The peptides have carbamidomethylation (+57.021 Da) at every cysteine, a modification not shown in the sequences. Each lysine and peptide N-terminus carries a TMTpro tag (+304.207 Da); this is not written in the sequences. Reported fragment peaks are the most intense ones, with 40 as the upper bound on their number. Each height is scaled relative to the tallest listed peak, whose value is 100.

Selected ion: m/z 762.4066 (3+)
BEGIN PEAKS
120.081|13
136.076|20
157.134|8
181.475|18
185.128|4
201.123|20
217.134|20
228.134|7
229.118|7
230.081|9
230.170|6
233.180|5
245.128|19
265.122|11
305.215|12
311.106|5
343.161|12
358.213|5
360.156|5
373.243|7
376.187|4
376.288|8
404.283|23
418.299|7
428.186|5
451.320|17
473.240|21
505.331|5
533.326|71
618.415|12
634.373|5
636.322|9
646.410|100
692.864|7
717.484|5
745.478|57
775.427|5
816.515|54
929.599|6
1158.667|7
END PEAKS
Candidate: VEIVAINDPFIDLNYM[+15.9949]V [almost certain, 99%]
Mods: oxidation on M16; Chemical formula: C99[13C]7H166N20[15N]2O31S; Intensity explained: 85%; Cleavages seen: 9 of 16; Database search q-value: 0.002; Measured neutral mass: 2284.198 Da
What each peak is: 265.122 (y2+) | 428.186 (y3+) | 404.283 (b1+) | 533.326 (b2+) | 646.410 (b3+) | 745.478 (b4+) | 816.515 (b5+) | 929.599 (b6+) | 1158.667 (b8+) | 201.123 (y2-CH4SO+) | 376.288 (a1+) | 505.331 (a2+) | 618.415 (a3+) | 717.484 (a4+) | 157.134 (internal AI-CO) | 185.128 (internal AI) | 217.134 (internal PF-CO) | 228.134 (internal IN) | 229.118 (internal ID) | 245.128 (internal PF) | 311.106 (internal YM[+15.9949]) | 343.161 (internal IND) | 358.213 (internal PFI) | 360.156 (internal DPF) | 376.187 (internal FID) | 473.240 (internal DPFI) | 120.081 (imm(F)) | 136.076 (imm(Y)) | 305.215 (intact tag)

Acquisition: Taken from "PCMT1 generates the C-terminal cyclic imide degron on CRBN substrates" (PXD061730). The study covers Homo sapiens and Mus musculus. Conditions of this sample: run type: fraction series; material: hippocampus; tmt channels: wild type and Crbn knockout mice (4 each); fraction: 14. The digest was prepared with trypsin. Precursors were fragmented using HCD; instrument: Orbitrap Eclipse.